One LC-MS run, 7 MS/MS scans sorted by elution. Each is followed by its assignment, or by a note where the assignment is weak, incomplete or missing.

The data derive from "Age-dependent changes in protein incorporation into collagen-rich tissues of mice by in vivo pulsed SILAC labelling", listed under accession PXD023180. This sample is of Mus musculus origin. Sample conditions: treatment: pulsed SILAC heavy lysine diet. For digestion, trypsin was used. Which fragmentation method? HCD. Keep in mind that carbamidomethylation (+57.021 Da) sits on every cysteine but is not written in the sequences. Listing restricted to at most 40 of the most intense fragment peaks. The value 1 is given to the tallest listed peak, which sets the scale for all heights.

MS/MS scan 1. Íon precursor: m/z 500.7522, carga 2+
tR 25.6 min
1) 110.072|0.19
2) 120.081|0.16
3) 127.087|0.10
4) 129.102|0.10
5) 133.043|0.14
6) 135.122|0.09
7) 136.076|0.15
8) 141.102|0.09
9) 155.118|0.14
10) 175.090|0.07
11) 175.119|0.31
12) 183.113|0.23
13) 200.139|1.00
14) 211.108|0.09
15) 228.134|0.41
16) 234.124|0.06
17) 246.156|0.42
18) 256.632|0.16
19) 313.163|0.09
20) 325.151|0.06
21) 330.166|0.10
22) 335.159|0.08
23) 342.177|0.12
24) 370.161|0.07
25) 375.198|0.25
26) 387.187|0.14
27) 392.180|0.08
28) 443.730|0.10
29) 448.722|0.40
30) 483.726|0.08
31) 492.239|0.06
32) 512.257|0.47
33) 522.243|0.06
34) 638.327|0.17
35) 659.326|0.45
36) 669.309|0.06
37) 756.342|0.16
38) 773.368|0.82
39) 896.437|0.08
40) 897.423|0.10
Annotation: 175.12 is y1 +R, 246.16 is y2 +A, 375.20 is y3 +E, 512.26 is y4 +H, 256.63 is y4++, 659.33 is y5 +F, 330.17 is y5++, 773.37 is y6 +N, 387.19 is y6++, 443.73 is y7++ +L, 228.13 is b2 +NL, 342.18 is b3 +N, 756.34 is y6-NH3, 211.11 is b2-NH3, 325.15 is b3-NH3, 200.14 is a2, 492.24 is precursor-NH3++, 110.07 is H immonium, 120.08 is F immonium
Peptide: NLNFHEAR (confidence 0.99)
Calculated monoisotopic mass: 999.4886 Da; Precursor error: +1.2 ppm; Intensity explained: 69%; From protein: Hyaluronan and proteoglycan link protein 1 (Hapln1, Q9QUP5)

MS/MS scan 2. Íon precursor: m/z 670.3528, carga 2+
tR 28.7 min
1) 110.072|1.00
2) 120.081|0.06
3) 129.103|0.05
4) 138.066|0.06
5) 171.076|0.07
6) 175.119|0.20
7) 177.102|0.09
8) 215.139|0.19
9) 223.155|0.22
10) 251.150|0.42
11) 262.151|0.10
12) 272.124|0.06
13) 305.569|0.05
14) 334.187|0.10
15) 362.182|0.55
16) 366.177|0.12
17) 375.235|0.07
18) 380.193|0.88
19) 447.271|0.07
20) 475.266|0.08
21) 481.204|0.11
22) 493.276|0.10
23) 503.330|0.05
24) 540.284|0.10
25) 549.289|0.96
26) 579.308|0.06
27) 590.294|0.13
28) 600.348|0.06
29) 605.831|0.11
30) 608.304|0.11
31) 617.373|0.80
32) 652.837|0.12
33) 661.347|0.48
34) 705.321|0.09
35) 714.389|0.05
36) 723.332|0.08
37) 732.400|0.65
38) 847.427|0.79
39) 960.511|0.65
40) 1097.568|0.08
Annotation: 175.12 is y1 +R, 262.15 is y2 +S, 375.24 is y3 +L, 503.33 is y4 +K, 617.37 is y5 +N, 732.40 is y6 +N[Deamidated], 847.43 is y7 +D, 960.51 is y8 +L, 1097.57 is y9 +H, 549.29 is y9++, 605.83 is y10++ +L, 380.19 is b3 +ELH, 493.28 is b4 +L, 608.30 is b5 +D, 723.33 is b6 +N[Deamidated], 600.35 is y5-NH3, 714.39 is y6-H2O, 540.28 is y9-H2O++, 475.27 is b4-H2O, 590.29 is b5-H2O, 705.32 is b6-H2O, 215.14 is a2, 661.35 is precursor-H2O++, 223.16 is internal LH-CO, 251.15 is internal LH, 366.18 is internal HLD, 481.20 is internal HLDN[Deamidated], 110.07 is H immonium
Peptide: ELHLDN[Deamidated]NKLSR (confidence 0.85); else ELHLDNN[Deamidated]KLSR (confidence 0.10)
Calculated monoisotopic mass: 1338.6892 Da; Precursor error: +1.4 ppm; Intensity explained: 87%; From protein: Biglycan (Bgn, P28653)

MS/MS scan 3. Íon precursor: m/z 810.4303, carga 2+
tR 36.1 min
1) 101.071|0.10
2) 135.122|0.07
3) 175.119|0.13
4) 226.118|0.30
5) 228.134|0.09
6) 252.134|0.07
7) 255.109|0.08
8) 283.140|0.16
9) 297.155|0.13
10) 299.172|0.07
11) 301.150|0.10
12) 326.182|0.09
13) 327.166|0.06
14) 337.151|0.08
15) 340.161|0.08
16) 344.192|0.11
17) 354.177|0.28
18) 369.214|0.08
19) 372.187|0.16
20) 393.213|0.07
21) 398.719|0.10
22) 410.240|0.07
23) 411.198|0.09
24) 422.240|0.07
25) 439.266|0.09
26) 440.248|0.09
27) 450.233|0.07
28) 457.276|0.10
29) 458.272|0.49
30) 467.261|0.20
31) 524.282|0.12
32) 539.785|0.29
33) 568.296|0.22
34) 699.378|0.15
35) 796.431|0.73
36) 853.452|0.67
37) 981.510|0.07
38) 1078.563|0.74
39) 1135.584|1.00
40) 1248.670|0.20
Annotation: 175.12 is y1 +R, 458.27 is y4 +P[Oxidation]GI, 699.38 is y7 +P[Oxidation]GA, 796.43 is y8 +P, 853.45 is y9 +G, 981.51 is y10 +Q, 1078.56 is y11 +P, 539.79 is y11++, 1135.58 is y12 +G, 568.30 is y12++, 1248.67 is y13 +L, 301.15 is b4, 372.19 is b5 +A, 226.12 is b3-H2O, 283.14 is b4-H2O, 354.18 is b5-H2O, 467.26 is b6-H2O, 524.28 is b7-H2O, 344.19 is a5, 228.13 is internal VGA, 299.17 is internal GALG, 340.16 is internal GPQG, 101.07 is Q immonium
Peptide: GSVGALGPQGPP[Oxidation]GAP[Oxidation]GIR (confidence 0.70)

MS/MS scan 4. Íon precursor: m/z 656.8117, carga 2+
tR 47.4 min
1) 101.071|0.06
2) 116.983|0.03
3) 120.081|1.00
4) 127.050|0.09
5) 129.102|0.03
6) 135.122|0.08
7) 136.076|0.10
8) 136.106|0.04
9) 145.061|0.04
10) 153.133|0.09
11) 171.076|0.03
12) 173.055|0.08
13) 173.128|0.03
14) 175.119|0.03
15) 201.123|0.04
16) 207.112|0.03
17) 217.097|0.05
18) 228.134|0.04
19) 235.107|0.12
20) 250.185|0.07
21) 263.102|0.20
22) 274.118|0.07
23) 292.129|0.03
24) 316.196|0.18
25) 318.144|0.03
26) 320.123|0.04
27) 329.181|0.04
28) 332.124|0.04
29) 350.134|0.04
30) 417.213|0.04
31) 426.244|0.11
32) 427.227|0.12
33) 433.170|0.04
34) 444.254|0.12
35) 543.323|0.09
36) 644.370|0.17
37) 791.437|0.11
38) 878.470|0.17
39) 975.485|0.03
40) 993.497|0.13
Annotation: 153.13 is y1 +K[Label:13C(6)], 316.20 is y2 +Y, 444.25 is y3 +Q, 543.32 is y4 +V, 644.37 is y5 +T, 791.44 is y6 +F, 878.47 is y7 +S, 993.50 is y8 +D, 173.06 is b2 +GD, 320.12 is b3 +F, 135.12 is y1-H2O, 136.11 is y1-NH3, 426.24 is y3-H2O, 427.23 is y3-NH3, 975.49 is y8-H2O, 145.06 is a2, 292.13 is a3, 173.13 is internal TV-CO, 201.12 is internal TV, 207.11 is internal SF-CO, 217.10 is internal SF-H2O, 228.13 is internal VQ, 235.11 is internal SF, 263.10 is internal DF, 329.18 is internal TVQ, 332.12 is internal FDS-H2O, 350.13 is internal FDS, 101.07 is Q immonium, 120.08 is F immonium, 136.08 is Y immonium
Peptide: GDFDSFTVQYK[Label:13C(6)] (confidence 0.99)
Calculated monoisotopic mass: 1311.6079 Da; Precursor error: +0.8 ppm; Intensity explained: 88%

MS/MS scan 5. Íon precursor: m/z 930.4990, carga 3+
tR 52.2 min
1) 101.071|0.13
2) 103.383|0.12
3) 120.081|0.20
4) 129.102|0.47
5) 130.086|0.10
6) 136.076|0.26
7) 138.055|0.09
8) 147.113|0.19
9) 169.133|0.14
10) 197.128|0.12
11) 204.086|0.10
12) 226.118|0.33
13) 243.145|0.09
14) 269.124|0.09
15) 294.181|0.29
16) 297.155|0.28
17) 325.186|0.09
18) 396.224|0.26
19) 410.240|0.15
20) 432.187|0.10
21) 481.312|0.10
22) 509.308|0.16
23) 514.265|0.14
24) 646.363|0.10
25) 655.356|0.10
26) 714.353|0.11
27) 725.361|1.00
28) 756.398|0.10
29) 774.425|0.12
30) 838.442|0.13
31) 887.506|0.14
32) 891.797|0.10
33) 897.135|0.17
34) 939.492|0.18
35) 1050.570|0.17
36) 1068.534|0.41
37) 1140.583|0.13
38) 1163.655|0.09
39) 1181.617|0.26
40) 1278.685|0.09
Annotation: 147.11 is y1 +K, 294.18 is y2 +F, 514.27 is y4 +GY, 725.36 is y6 +PN, 838.44 is y7 +I, 939.49 is y8 +T, 1068.53 is y9 +E, 1181.62 is y10 +I, 655.36 is y11++ +K, 1140.58 is y19++, 897.14 is y23+++, 197.13 is b2 +VP, 325.19 is b3 +Q, 396.22 is b4 +A, 509.31 is b5 +I, 646.36 is b6 +H, 774.43 is b7 +Q, 887.51 is b8 +L, 1050.57 is b9 +Y, 1163.66 is b10 +L, 1278.69 is b11 +D, 129.10 is y1-H2O, 130.09 is y1-NH3, 169.13 is a2, 481.31 is a5, 226.12 is internal PQ, 243.15 is internal NK, 269.12 is internal PNG, 297.16 is internal PQA, 410.24 is internal PQAI, 432.19 is internal PNGY, 101.07 is Q immonium, 120.08 is F immonium, 136.08 is Y immonium
Peptide: VPQAIHQLYLDSNKIETIPNGYFK via the M+1 peak (confidence 0.98)
Calculated monoisotopic mass: 2787.4596 Da; Intensity explained: 91%; From protein: Prolargin (Prelp, Q9JK53)

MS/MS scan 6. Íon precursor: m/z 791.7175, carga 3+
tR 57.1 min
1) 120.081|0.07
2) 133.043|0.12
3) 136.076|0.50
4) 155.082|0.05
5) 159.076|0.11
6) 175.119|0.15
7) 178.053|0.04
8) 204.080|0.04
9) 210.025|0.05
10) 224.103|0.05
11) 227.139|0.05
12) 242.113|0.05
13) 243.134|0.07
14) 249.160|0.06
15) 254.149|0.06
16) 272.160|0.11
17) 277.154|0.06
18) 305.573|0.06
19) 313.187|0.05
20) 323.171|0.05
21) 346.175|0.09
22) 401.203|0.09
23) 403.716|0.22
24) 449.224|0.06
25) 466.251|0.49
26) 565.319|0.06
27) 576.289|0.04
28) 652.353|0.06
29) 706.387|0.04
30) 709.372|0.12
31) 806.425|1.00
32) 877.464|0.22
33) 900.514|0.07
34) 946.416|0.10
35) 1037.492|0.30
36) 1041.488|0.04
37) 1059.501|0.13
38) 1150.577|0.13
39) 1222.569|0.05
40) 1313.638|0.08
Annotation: 175.12 is y1 +R, 466.25 is y4 +PGH, 565.32 is y5 +V, 652.35 is y6 +S, 709.37 is y7 +G, 806.43 is y8 +P, 403.72 is y8++, 877.46 is y9 +A, 1037.49 is y10 +C, 1150.58 is y11 +L, 1313.64 is y12 +Y, 159.08 is b2 +TG, 272.16 is b3 +L, 401.20 is b4 +E, 946.42 is b9, 1059.50 is b10 +L, 1222.57 is b11 +Y, 449.22 is y4-NH3, 254.15 is b3-H2O, 1041.49 is b10-H2O, 155.08 is internal PG, 224.10 is internal PGS-H2O, 242.11 is internal PGS, 243.13 is internal LE, 249.16 is internal LY-CO, 277.15 is internal LY, 133.04 is C(cam) immonium, 136.08 is Y immonium
Peptide: TGLEMGDELLYLCAPGSVPGHR via the M+1 peak (confidence 0.99)
Calculated monoisotopic mass: 2371.1301 Da; Intensity explained: 87%; From protein: Sushi domain containing 5 (Susd5, G3UW60)

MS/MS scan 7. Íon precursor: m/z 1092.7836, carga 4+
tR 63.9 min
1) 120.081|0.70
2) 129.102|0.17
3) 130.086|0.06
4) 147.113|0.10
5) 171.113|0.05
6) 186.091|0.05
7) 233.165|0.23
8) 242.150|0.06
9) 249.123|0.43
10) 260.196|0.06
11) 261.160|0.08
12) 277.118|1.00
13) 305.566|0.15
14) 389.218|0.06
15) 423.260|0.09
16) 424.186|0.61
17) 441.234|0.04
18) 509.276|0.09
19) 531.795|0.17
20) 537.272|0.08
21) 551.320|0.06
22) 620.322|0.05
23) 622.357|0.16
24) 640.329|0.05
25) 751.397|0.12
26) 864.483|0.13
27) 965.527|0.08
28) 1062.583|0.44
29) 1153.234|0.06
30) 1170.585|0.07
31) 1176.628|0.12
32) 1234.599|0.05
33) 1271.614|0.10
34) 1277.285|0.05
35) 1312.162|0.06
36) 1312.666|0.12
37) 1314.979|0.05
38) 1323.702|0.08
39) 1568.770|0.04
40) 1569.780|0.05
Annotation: 147.11 is y1 +K, 260.20 is y2 +I, 423.26 is y3 +Y, 551.32 is y4 +Q, 622.36 is y5 +A, 751.40 is y6 +E, 864.48 is y7 +L, 965.53 is y8 +T, 1062.58 is y9 +P, 531.80 is y9++, 1176.63 is y10 +N, 1323.70 is y11 +F, 1568.77 is y13 +NM, 1312.16 is y23++, 277.12 is b2 +FE, 424.19 is b3 +F, 537.27 is b4 +I, 129.10 is y1-H2O, 130.09 is y1-NH3, 249.12 is a2, 509.28 is a4, 171.11 is internal LG, 233.17 is internal FI-CO, 242.15 is internal IQ, 261.16 is internal FI, 389.22 is internal FIQ, 441.23 is internal PTLE, 640.33 is internal PTLEAQ, 120.08 is F immonium, 1312.67 is y23++ 13C, 1569.78 is y13 13C
Peptide: FEFIQDESGGDKEFLGNLDNNSLKVNMFNPTLEAQYIK via the M+3 peak (confidence 0.55); else FEFIQDESGGDKEFLGNLDN[Deamidated]NSLKVNMFNPTLEAQYIK via the M+2 peak (confidence 0.10); else FEFIQDESGGDKEFLGNLDNN[Deamidated]SLKVNMFNPTLEAQYIK via the M+2 peak (confidence 0.10); else FEFIQDESGGDKEFLGNLDNNSLKVN[Deamidated]MFNPTLEAQYIK via the M+2 peak (confidence 0.10)
From protein: Lactadherin (Mfge8, P21956)